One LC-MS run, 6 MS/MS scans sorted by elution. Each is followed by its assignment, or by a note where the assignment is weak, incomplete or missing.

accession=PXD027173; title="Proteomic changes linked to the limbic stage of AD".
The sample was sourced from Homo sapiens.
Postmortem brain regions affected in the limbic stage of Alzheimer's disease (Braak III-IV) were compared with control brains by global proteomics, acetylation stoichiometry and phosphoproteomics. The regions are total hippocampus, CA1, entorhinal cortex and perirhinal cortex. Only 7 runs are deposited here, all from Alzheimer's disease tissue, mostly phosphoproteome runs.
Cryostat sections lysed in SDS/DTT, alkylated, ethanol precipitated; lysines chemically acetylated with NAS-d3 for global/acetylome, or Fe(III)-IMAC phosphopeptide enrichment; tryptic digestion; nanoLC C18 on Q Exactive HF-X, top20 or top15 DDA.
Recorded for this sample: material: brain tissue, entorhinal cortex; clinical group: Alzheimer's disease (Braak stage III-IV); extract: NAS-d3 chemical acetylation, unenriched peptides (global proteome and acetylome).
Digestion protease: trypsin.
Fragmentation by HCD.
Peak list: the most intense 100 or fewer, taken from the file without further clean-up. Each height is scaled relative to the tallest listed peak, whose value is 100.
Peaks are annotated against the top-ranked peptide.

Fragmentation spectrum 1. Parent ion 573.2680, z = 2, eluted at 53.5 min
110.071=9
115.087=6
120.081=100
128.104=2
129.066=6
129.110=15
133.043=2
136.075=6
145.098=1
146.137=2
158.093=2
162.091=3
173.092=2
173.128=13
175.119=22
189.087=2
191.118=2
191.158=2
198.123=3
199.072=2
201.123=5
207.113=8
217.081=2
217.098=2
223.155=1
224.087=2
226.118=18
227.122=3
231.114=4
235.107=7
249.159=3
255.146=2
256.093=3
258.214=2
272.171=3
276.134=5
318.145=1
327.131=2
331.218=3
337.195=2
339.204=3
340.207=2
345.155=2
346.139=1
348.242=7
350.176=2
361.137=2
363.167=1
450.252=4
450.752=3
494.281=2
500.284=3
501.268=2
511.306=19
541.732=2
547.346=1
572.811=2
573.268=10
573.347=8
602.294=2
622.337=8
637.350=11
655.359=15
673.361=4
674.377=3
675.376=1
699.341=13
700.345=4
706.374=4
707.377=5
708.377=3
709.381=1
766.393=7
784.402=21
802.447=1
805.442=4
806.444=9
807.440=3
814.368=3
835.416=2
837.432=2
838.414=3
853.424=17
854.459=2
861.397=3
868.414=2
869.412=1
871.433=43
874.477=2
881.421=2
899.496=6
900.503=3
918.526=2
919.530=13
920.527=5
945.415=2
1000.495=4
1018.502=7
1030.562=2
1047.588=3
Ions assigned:
- 175.119: y1
- 602.294: y5
- 699.341: y6
- 350.176: y6 2+
- 814.368: y7
- 945.415: y8
- 201.123: b2
- 158.093: y1-NH3
- 173.128: a2
- 573.268: p 2+
- 700.345: y6 isotope
What it could be:
1) SLMDPNSPER, moderate

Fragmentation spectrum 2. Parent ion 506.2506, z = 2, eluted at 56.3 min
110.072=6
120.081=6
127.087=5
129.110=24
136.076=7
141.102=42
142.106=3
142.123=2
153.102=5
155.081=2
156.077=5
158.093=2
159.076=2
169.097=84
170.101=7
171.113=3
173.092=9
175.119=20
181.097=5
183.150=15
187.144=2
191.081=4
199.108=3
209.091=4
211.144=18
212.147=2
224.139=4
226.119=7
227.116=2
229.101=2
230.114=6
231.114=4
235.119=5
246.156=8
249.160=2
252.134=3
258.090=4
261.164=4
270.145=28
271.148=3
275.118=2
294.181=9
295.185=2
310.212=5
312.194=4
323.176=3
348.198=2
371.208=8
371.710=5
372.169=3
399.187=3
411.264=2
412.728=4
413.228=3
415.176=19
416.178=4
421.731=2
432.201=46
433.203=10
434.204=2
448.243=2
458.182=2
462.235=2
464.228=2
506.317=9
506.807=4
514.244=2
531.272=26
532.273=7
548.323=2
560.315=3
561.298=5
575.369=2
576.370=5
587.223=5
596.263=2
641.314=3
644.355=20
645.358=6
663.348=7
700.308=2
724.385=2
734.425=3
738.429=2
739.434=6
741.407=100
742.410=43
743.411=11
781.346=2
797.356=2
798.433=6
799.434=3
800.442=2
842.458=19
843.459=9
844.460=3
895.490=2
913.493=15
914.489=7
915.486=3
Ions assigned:
- 156.077: y1
- 227.116: y2
- 458.182: y4
- 587.223: y5
- 700.308: y6
- 797.356: y7
- 399.187: y7 2+
- 312.194: b3
- 294.181: b3-H2O
- 187.144: a2
- 110.072: Imm-H
- 295.185: b3-H2O isotope
What it could be:
1) LTPLEAC(+57.02)AH, moderate

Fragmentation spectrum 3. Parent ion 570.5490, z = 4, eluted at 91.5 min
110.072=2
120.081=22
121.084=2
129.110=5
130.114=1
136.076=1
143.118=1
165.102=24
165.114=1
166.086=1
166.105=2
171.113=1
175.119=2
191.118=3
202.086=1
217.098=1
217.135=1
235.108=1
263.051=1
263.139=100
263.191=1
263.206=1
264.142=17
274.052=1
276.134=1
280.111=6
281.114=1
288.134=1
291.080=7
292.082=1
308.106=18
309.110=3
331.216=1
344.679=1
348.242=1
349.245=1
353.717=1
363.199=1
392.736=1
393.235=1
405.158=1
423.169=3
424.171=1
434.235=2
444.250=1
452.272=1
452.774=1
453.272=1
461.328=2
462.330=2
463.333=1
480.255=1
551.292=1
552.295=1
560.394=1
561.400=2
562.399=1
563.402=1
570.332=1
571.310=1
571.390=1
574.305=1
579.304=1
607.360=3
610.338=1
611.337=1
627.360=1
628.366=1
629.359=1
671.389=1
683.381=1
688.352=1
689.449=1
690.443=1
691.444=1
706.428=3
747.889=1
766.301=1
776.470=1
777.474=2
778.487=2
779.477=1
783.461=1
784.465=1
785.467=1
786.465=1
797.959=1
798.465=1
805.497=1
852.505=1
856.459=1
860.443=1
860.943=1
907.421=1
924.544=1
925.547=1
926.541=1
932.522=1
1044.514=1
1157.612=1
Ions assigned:
- 175.119: y1
- 480.255: y4
- 551.292: y5
- 688.352: y6
- 344.679: y6 2+
- 1044.514: y9
- 1157.612: y10
- 579.304: y10 2+
- 747.889: y13 2+
- 860.443: y15 2+
- 171.113: b2
- 143.118: a2
- 110.072: Imm-H
- 120.081: Imm-F
- 136.076: Imm-Y
- 121.084: Imm-F isotope
- 552.295: y5 isotope
- 860.943: y15 2+ isotope
What it could be:
1) VAFQNPQTHVIENLHAAAYR, very weak

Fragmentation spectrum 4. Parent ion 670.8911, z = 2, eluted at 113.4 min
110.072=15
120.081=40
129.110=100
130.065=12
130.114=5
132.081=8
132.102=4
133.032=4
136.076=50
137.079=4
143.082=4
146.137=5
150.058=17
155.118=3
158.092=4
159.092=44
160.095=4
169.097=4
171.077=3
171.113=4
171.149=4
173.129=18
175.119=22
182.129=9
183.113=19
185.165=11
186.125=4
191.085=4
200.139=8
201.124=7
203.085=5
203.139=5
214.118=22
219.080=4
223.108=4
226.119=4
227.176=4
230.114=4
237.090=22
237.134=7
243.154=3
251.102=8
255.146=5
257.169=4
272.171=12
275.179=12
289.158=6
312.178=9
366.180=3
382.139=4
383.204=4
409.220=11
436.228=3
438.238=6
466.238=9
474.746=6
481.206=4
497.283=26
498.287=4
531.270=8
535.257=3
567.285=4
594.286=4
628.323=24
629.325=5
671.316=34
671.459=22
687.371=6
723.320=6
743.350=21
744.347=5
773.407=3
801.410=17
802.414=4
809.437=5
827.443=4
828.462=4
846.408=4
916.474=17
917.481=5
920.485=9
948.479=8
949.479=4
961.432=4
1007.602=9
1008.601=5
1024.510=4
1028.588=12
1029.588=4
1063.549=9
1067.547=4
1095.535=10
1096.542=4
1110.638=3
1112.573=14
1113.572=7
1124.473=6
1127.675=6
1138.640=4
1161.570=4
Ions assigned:
- 132.102: y1
- 203.139: y2
- 828.462: y8
- 1028.588: y10
- 1127.675: y11
- 214.118: b2
- 1007.602: b10
- 1138.640: b11
- 1110.638: y11-NH3
- 186.125: a2
- 1008.601: b10 isotope
- 1029.588: y10 isotope
What it could be:
1) VNVTVRPGLAMAL, moderate

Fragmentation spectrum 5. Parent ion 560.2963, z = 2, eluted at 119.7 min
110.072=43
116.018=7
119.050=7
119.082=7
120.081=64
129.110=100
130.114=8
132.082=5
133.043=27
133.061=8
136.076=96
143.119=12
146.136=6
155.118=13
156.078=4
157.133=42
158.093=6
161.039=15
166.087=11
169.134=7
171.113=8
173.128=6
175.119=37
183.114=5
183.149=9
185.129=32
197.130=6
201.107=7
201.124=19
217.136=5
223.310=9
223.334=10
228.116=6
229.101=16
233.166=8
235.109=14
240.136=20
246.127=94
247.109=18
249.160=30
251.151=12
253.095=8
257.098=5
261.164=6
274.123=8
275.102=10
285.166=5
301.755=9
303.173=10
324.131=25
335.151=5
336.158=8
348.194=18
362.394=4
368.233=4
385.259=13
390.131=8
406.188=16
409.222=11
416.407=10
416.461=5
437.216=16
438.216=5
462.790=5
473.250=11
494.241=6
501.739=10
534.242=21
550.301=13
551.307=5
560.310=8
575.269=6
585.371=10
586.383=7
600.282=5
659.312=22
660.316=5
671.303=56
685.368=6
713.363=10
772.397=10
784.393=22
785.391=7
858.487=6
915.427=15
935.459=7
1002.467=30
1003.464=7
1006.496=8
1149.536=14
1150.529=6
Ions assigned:
- 166.087: y1
- 473.250: y4
- 659.312: y6
- 772.397: y7
- 935.459: y8
- 1006.496: y9
- 185.129: b2
- 348.194: b3
- 784.393: b7
- 157.133: a2
- 324.131: internal ADH
- 437.216: internal IADH
- 110.072: Imm-H
- 120.081: Imm-F
- 136.076: Imm-Y
- 438.216: internal IADH isotope
- 660.316: y6 isotope
- 785.391: b7 isotope
What it could be:
1) LAYIADHLGF, strong
Modified residues: none | Formula: C54H78N12O14 | Precursor error: +1.8 ppm | Bonds covered: 7 of 9 | Taxon: Homo sapiens | Peptide ends: one end was not made by the enzyme | Order not shown by the fragments: A5-D6, L8-G9

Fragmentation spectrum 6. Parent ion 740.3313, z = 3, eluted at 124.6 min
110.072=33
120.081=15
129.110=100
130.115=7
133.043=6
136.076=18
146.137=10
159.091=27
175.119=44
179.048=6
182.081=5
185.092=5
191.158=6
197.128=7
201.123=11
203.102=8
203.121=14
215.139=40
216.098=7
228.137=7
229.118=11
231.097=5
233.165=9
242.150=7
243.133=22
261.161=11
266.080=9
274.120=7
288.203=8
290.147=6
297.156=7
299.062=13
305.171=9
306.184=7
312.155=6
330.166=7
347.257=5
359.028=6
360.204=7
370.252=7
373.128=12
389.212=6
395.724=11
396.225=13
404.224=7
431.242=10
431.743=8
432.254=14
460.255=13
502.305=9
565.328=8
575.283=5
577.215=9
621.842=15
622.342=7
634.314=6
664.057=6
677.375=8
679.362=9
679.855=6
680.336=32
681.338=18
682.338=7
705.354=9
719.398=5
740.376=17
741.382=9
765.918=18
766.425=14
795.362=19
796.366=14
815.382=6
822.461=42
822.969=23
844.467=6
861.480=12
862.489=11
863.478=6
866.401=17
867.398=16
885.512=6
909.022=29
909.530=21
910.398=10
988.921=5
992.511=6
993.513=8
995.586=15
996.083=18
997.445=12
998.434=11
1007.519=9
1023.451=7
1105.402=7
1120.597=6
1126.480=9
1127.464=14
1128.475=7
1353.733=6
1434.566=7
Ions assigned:
- 179.048: y1
- 373.128: y3
- 577.215: y5
- 1105.402: y9
- 1434.566: y12
- 988.921: y18 2+
- 243.133: b2
- 330.166: b3
- 312.155: b3-H2O
- 215.139: a2
- 110.072: Imm-H
- 120.081: Imm-F
- 133.043: Imm-C(cam)
What it could be:
1) LESAGVEVTLDHFEDGFHGC(+57.02), strong
Modified residues: carbamidomethylation on C20 | Formula: C96H139N25O34S | Precursor error: +3.8 ppm | Bonds covered: 7 of 19 | Taxon: Homo sapiens | Peptide ends: one end was not made by the enzyme | Order not shown by the fragments: L1-E2, A4-V8, T9-D11, H12-D15, G16-F17, H18-G19